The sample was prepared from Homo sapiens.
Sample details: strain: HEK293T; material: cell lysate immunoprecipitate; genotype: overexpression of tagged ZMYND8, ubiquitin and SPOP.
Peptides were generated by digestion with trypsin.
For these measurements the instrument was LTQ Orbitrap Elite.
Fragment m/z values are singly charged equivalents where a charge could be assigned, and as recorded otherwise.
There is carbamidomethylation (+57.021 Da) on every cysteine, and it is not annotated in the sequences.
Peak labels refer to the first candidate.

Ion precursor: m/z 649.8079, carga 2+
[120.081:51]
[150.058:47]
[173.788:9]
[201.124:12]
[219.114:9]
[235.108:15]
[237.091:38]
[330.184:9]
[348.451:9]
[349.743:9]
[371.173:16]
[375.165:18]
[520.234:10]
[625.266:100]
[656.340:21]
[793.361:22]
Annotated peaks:
- 150.06: y1+ +M
- 237.09: y2+ +S
- 625.27: y6+
- 793.36: y8+ +PA
- 201.12: b2+ +IS
- 330.18: b3-H2O+
- 656.34: b7-H2O+
- 235.11: int. SF
- 120.08: immonium F
Possible peptides:
* ISFGTPAPGFSSM - very likely
Precursor error: -0.0 ppm
Explained intensity: 80%
Bonds covered: 5 of 12
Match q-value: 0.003
Source protein: Helicase MOV-10 (MOV10, Q9HCE1)
Residues: 45-57
Residues whose order the peaks leave open: I1-S2, F3-T5, P6-A7, P8-S11